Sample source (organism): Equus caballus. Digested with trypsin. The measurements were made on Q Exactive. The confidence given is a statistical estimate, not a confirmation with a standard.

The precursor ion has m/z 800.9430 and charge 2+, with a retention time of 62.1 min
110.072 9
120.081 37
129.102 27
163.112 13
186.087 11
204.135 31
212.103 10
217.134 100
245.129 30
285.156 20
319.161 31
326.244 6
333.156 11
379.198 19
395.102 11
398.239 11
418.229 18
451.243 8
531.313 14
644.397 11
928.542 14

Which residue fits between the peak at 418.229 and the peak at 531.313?
Observed 113.084, residue mass 113.084, matched to leucine or isoleucine (L/I).

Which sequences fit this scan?
(pyro)-QGIPFFGQVLLVDGK
How sure: very strong, 99%

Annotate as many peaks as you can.
imm F	120.081
y1-H2O	129.102
y2	204.135
internal GQV	285.156
y3	319.161
internal VLL	326.244
internal FGQ	333.156
b4	379.198
internal GQVL	398.239
y4	418.229
y5	531.313
y6	644.397
y9	928.542

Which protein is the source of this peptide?
Alpha-2-macroglobulin (A2M, F6RI47), residues 361 to 375.

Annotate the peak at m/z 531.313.
The ion y5 gives the peak at m/z 531.313; it corresponds to the last 5 residues (LVDGK), charge 1+.

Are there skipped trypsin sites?
Zero missed sites.

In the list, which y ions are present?
y2, y3, y4, y5, y6 and y9.